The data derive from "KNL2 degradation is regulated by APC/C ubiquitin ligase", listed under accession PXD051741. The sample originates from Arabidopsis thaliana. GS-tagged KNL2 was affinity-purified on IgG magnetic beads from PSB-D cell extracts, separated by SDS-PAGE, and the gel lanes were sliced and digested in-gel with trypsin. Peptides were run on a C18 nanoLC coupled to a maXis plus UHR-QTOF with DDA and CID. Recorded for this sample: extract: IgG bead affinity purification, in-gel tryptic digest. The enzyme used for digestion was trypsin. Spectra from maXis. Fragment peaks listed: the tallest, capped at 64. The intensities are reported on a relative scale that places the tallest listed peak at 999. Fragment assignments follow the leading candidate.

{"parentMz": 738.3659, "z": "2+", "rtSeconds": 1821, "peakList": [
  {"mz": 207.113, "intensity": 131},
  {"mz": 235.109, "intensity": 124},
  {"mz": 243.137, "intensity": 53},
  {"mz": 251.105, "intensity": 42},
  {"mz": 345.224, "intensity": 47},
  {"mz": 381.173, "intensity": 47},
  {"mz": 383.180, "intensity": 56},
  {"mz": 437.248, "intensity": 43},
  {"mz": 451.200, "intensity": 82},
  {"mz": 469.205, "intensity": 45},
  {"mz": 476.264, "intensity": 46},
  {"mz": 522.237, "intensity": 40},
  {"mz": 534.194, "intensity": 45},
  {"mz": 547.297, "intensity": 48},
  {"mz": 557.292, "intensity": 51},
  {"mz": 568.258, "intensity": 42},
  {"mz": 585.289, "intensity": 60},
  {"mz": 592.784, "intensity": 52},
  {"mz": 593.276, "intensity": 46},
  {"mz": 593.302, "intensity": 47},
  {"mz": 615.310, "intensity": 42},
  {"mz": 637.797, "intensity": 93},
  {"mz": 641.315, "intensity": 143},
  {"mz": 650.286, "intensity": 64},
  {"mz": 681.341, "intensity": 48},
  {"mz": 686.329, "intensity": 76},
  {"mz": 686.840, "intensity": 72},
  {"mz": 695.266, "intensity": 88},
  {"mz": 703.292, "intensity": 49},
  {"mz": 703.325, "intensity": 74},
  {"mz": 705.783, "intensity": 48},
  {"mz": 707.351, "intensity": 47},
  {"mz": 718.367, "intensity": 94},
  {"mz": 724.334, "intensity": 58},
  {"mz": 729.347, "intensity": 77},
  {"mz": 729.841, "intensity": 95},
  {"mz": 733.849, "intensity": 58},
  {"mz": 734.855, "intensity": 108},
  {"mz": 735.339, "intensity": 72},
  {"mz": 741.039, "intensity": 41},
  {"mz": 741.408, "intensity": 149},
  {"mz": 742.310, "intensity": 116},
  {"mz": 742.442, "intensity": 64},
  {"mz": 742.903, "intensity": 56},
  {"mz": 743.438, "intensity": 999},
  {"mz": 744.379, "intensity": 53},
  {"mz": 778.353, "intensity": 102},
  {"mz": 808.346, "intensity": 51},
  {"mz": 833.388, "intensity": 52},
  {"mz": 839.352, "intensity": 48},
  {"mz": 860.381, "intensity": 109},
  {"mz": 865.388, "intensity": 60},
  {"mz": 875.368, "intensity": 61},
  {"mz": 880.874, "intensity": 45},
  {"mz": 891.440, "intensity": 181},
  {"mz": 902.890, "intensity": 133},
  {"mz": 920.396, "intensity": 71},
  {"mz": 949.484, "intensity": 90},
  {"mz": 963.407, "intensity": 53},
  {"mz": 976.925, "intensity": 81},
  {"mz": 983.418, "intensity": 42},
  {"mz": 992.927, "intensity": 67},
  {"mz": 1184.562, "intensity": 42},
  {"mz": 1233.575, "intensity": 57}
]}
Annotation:
243.137 b2
381.173 y7-NH3^2
557.292 a5
568.258 b5-NH3
585.289 b5
593.276 y5
681.341 b6-NH3
729.347 parent-H2O^2
729.841 parent-NH3^2
778.353 y7
891.440 y8
1233.575 y11
Ranked matches:
1. IEENVLQGSETEK (prob. 90%)
Modified residues: none | Intensity explained: 16% | Bond coverage: 4 of 12 | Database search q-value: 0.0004 | Measured neutral mass: 1474.717 Da | Order not shown by the fragments: I1-E2, E3-V5, Q7-G8, S9-K13